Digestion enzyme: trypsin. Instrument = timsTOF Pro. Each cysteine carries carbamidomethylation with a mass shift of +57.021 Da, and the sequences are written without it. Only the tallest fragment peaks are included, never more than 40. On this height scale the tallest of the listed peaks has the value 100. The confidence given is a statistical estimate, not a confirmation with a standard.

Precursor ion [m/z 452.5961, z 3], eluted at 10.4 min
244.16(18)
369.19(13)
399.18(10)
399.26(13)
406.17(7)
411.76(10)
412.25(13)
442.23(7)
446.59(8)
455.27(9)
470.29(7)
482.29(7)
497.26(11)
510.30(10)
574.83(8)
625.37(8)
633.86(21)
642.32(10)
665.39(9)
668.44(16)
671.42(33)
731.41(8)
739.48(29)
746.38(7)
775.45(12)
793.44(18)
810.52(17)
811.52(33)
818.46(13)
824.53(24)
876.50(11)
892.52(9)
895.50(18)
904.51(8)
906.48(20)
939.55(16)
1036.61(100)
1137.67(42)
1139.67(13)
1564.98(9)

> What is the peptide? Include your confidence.
AFTPEAAKKPAPK
Match probability: 99%
Other candidates: none found

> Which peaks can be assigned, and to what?
- y2, 244.16
- int(TPEA), 399.18
- y4, 412.25
- parent-H2O+++, 446.59
- y9++, 470.29
- y10-NH3++, 510.30
- y12-H2O++, 633.86
- y6, 668.44
- y7, 739.48
- y8, 810.52
- y9, 939.55
- y10, 1036.61
- y11, 1137.67

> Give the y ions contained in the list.
y2, y4, y6, y7, y8, y9, y10 and y11.